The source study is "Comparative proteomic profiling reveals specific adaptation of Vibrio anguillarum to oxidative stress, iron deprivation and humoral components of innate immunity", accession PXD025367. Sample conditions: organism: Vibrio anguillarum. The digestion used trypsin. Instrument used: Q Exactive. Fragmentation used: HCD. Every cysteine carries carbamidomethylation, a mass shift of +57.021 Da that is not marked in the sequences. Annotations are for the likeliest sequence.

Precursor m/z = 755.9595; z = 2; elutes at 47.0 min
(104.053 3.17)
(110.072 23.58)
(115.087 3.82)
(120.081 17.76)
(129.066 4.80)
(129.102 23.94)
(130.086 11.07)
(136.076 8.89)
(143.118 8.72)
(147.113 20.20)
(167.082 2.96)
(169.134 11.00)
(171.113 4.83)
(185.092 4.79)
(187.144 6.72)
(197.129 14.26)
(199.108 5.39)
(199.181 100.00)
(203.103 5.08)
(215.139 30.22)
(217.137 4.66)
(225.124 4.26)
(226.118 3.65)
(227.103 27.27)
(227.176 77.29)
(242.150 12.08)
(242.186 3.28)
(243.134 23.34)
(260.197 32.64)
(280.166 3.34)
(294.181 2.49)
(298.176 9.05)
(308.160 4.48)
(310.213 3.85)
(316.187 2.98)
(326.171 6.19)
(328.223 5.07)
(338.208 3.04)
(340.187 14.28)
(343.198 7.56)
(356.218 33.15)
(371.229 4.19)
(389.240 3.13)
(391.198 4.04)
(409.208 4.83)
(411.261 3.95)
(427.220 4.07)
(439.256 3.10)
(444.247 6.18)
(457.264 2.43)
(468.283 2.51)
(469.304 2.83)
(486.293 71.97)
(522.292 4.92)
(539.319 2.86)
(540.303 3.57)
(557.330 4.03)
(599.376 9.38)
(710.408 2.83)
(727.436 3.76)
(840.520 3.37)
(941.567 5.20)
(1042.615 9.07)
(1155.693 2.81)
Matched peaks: 147.113 y1+, 260.197 y2+, 389.240 y3+, 486.293 y4+, 599.376 y5+, 727.436 y6+, 840.520 y7+, 941.567 y8+, 1042.615 y9+, 1155.693 y10+, 227.176 b2+, 356.218 b3+, 469.304 b4+, 129.102 y1-H2O+, 130.086 y1-NH3+, 242.186 y2-H2O+, 371.229 y3-H2O+, 468.283 y4-H2O+, 710.408 y6-NH3+, 338.208 b3-H2O+, 199.181 a2+, 328.223 a3+, 185.092 int. TT-H2O, 187.144 int. IT-CO, 197.129 int. IT-H2O, 199.108 int. PE-CO, 203.103 int. TT, 215.139 int. IT, 225.124 int. LE-H2O, 227.103 int. PE, 242.150 int. LQ, 243.134 int. LE, 298.176 int. ITT-H2O, 316.187 int. ITT, 340.187 int. IPE, 343.198 int. TLQ, 444.247 int. TTLQ, 457.264 int. LEIT
Interpretation: LLEITTLQIPEIK [99%]
Modified residues: none | Calculated monoisotopic mass: 1509.9018 Da | Mass error: +1.8 ppm | Backbone bonds with an ion: 11 of 12 | Precursor neutral mass: 1509.904 Da | Residues the ladder does not order: none